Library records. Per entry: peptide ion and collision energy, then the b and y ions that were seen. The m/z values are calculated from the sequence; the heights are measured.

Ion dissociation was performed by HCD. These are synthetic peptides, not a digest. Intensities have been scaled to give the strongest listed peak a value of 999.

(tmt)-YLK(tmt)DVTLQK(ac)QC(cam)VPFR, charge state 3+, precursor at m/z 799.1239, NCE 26
175.119 100 y1
393.234 80 b1
419.240 360 y3
432.291 60 b3++
489.805 999 b4++
518.309 60 y4
539.339 430 b5++
589.863 290 b6++
646.405 340 b7++
678.339 110 y5
710.434 350 b8++
795.487 330 b9++
806.398 210 y6
859.516 200 b10++
939.532 120 b11++
945.527 60 y13++
976.503 150 y7
989.066 230 b12++
1002.069 60 y14++
1104.562 160 y8
1111.126 60 b14++
1217.646 100 y9
1318.694 90 y10
1417.762 100 y11

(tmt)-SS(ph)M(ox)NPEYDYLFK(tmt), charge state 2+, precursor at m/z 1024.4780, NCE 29
317.202 280 b1
376.276 979 y1
484.201 270 b2
523.344 539 y2
631.236 40 b3
636.428 280 y3
745.279 500 b4
799.492 999 y4
914.518 200 y5
971.374 100 b6
1077.582 240 y6
1134.438 70 b7
1249.465 220 b8
1303.677 689 y8
1417.720 160 y9
1525.612 60 b10
1564.755 90 y10
1672.680 40 b11

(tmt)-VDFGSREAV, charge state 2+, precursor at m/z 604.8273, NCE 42
118.086 170 y1
189.123 140 y2
318.166 10 y3
329.239 280 b1
444.266 999 b2
446.248 230 b6++
474.267 40 y4
510.769 80 b7++
591.334 220 b3
618.321 80 y6
648.355 350 b4
735.387 200 b5
765.389 799 y7
880.416 190 y8

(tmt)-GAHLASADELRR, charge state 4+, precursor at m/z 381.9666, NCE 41
175.119 410 y1
222.656 170 y3++
248.147 160 b3++
287.192 460 b1
304.690 40 b4++
340.208 20 b5++
344.690 20 y5++
358.229 999 b2
380.209 40 y6++
423.725 100 y7++
444.304 20 y3
459.244 90 y8++
495.288 420 b3
515.786 20 y9++
573.347 20 y4
688.374 10 y5

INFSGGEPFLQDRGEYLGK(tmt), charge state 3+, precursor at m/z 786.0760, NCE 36
228.134 410 b2
375.203 50 b3
376.276 140 y1
433.297 170 y2
526.309 190 y7++
546.381 60 y3
583.822 40 y8++
647.851 80 y9++
704.393 90 y10++
709.445 90 y4
777.927 80 y11++
826.454 999 y12++
838.487 20 y5
890.975 60 y13++
895.509 90 y6
919.486 130 y14++
947.997 410 y15++
991.513 500 y16++
1051.610 40 y7
1065.047 320 y17++
1122.068 40 y18++
1166.637 20 y8
1294.695 20 y9
1651.901 10 y12

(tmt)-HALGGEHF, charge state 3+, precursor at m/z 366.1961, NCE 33
166.086 30 y1
184.118 180 b1++
219.637 40 b2++
276.179 10 b3++
303.145 220 y2
304.690 50 b4++
333.200 50 b5++
367.229 999 b1
397.722 10 b6++
432.188 10 y3
438.266 390 b2
489.209 10 y4
546.231 160 y5
551.350 30 b3
608.372 20 b4
659.315 30 y6
665.393 60 b5
794.436 30 b6

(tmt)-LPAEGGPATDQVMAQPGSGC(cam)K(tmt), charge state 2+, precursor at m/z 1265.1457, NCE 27
343.254 549 b1
376.276 90 y1
440.307 20 b2
511.344 50 b3
536.306 30 y2
593.328 100 y3
640.387 230 b4
680.360 40 y4
697.408 60 b5
737.381 30 y5
754.430 90 b6
834.434 999 y6
916.945 10 y16++
922.520 40 b8
945.456 40 y17++
962.493 130 y7
1023.567 50 b9
1033.530 110 y8
1094.022 180 y20++
1138.594 180 b10
1164.570 110 y9
1365.721 50 b12
1391.697 90 y11
1496.762 30 b13
1506.724 10 y12
1567.799 30 b14
1607.772 10 y13
1695.857 70 b15

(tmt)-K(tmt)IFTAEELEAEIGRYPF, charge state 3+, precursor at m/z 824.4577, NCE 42
166.086 50 y1
263.139 729 y2
294.218 430 b1++
350.760 440 b2++
424.294 559 b3++
426.202 130 y3
474.818 729 b4++
510.336 440 b5++
574.858 879 b6++
582.303 40 y4
587.428 450 b1
639.379 999 b7++
695.921 260 b8++
700.512 140 b2
752.409 310 y6
760.442 270 b9++
795.961 50 b10++
847.581 110 b3
860.482 30 b11++
881.452 120 y7
945.535 30 b13++
948.628 70 b4
952.489 310 y8
1019.665 60 b5
1081.531 180 y9
1148.708 70 b6
1194.615 120 y10
1277.751 80 b7
1323.658 50 y11
1624.785 20 y14